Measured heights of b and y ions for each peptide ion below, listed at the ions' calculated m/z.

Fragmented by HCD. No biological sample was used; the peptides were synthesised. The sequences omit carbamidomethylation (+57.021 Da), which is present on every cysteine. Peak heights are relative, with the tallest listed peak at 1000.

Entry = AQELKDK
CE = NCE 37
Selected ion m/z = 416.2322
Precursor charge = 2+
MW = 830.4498
idx, Peak m/z, intensity, label
1, 147.113, 420, y1
2, 200.103, 660, b2
3, 252.163, 70, y4 2+
4, 262.140, 1000, y2
5, 329.146, 160, b3
6, 390.235, 620, y3
7, 503.319, 420, y4
8, 632.361, 390, y5
9, 760.420, 20, y6

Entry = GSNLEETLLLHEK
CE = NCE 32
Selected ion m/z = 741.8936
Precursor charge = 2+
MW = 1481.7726
idx, Peak m/z, intensity, label
1, 145.061, 80, b2
2, 147.113, 80, y1
3, 259.104, 570, b3
4, 276.155, 180, y2
5, 372.188, 240, b4
6, 413.214, 950, y3
7, 491.782, 10, y8 2+
8, 501.230, 80, b5
9, 526.298, 510, y4
10, 556.303, 20, y9 2+
11, 612.845, 50, y10 2+
12, 630.273, 30, b6
13, 639.382, 400, y5
14, 669.867, 60, y11 2+
15, 731.321, 20, b7
16, 752.466, 260, y6
17, 844.405, 30, b8
18, 853.514, 540, y7
19, 957.489, 30, b9
20, 982.557, 840, y8
21, 1070.573, 10, b10
22, 1111.599, 1000, y9
23, 1207.632, 20, b11
24, 1224.683, 180, y10
25, 1336.674, 10, b12
26, 1338.726, 20, y11

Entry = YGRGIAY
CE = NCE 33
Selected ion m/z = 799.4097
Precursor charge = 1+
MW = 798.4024
idx, Peak m/z, intensity, label
1, 182.081, 20, y1
2, 221.092, 30, b2
3, 253.118, 50, y2
4, 377.193, 410, b3
5, 434.215, 70, b4
6, 547.299, 60, b5
7, 579.325, 80, y5
8, 618.336, 200, b6
9, 636.346, 1000, y6

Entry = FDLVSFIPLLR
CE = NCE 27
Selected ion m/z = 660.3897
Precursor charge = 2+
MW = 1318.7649
idx, Peak m/z, intensity, label
1, 175.119, 30, y1
2, 263.103, 250, b2
3, 376.187, 420, b3
4, 475.255, 50, b4
5, 498.340, 310, y4
6, 562.287, 30, b5
7, 611.424, 160, y5
8, 709.356, 20, b6
9, 758.492, 270, y6
10, 845.524, 1000, y7
11, 944.593, 270, y8
12, 1057.677, 60, y9
13, 1172.704, 20, y10

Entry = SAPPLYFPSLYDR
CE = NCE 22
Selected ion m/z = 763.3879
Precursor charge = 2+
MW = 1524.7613
idx, Peak m/z, intensity, label
1, 256.129, 10, b3
2, 629.329, 20, b6
3, 684.353, 1000, y11 2+
4, 750.378, 30, y6
5, 776.398, 20, b7
6, 897.446, 30, y7
7, 1060.510, 20, y8
8, 1270.647, 40, y10

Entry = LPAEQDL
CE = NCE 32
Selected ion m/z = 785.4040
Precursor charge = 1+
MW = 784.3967
idx, Peak m/z, intensity, label
1, 132.102, 90, y1
2, 211.144, 390, b2
3, 247.129, 150, y2
4, 282.181, 310, b3
5, 375.187, 160, y3
6, 411.224, 580, b4
7, 504.230, 80, y4
8, 539.282, 300, b5
9, 575.267, 30, y5
10, 654.309, 530, b6
11, 672.320, 1000, y6

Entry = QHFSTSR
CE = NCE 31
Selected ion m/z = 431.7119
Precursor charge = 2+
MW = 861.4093
idx, Peak m/z, intensity, label
1, 175.119, 80, y1
2, 262.151, 50, y2
3, 266.125, 40, b2
4, 363.199, 80, y3
5, 367.683, 200, y6 2+
6, 413.193, 10, b3
7, 450.231, 430, y4
8, 597.299, 1000, y5
9, 734.358, 20, y6